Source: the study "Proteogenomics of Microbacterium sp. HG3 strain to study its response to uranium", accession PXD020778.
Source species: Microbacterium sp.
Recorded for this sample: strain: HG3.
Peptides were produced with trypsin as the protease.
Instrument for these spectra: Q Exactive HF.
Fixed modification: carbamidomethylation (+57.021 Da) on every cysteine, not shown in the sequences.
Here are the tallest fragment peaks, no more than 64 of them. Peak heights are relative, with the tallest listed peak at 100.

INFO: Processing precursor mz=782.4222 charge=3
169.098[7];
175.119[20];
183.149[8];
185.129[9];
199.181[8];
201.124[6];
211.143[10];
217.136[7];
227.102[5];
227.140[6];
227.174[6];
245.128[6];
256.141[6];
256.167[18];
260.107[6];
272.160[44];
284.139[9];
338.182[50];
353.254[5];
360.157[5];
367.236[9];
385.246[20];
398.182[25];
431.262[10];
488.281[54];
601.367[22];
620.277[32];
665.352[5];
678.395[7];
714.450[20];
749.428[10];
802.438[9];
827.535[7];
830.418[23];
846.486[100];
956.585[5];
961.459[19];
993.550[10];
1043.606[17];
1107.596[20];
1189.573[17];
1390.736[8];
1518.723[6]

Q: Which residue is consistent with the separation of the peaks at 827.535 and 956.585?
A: Here the gap is 129.050, a match for glutamate (E) with its residue mass of 129.043.

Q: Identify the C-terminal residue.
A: Lysine, symbol K.

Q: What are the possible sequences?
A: ERGYNPIMIDLSELLLGGGGIK 99%

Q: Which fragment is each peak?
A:
y5: 431.26
y6 +G: 488.28
y7 +L: 601.37
y8 +L: 714.45
y9 +L: 827.54
y10 +E: 956.59
y11 +S: 1043.61
b5: 620.28
b7 +PI: 830.42
b8 +M: 961.46
b10 +ID: 1189.57
b13 +LSE: 1518.72
y15-H2O++: 749.43
y19-NH3++: 993.55
internal MID: 360.16
Probable second peptide in the scan: SSLGPLVGIMPWNFPAYQIVR/3 at m/z 782.42, with y1 175.12, y5 678.40, y7 846.49, y9 1107.60, y11 1390.74